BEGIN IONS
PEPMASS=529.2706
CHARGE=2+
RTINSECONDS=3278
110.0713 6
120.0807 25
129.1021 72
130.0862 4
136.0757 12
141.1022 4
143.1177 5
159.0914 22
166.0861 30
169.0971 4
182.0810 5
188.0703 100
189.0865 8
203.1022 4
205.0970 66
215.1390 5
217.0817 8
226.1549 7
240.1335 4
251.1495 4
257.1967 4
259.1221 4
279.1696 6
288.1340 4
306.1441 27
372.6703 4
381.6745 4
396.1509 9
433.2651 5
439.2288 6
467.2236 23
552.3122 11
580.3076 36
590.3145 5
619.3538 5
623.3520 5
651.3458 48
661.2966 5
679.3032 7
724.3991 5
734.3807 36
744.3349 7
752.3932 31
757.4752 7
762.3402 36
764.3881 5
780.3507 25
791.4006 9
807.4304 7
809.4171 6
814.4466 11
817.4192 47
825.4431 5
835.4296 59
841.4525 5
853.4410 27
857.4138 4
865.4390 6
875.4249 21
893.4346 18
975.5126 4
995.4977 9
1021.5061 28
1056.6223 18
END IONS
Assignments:
y1: 205.0970
y2: 306.1441
y7: 841.4525
b2: 217.0817
b4: 467.2236
b5: 580.3076
b6: 651.3458
b7: 752.3932
b8: 853.4410
y2-18: 288.1340
b7-18: 734.3807
b8-18: 835.4296
a2: 189.0865
a4: 439.2288
a5: 552.3122
a6: 623.3520
a7: 724.3991
a8: 825.4431
Imm-H: 110.0713
Imm-W: 159.0914
Putative peptide: SELHLATTW (prob. 0.99)
PTMs: none; Molecular formula: C48H72N12O15; Calculated mass: 1056.5240 Da; Mass error: +2.5 ppm; Matched intensity: 42%; Cleavages seen: 6 of 8; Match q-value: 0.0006; Residues whose order the peaks leave open: S1-E2, L3-H4

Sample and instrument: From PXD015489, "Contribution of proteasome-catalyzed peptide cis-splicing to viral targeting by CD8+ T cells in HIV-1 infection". This sample is of Homo sapiens origin. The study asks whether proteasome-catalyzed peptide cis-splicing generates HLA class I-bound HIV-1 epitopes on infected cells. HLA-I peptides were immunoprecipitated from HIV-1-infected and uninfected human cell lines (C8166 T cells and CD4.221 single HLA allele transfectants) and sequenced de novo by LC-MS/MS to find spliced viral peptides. Sample conditions: strain: C8166; material: T cell line cells; treatment: uninfected; extract: HLA class I-bound peptides (W6/32 immunoprecipitation). Data were acquired on peptides that had not been treated with a protease. Measurements were performed with Orbitrap Fusion Lumos as the instrument.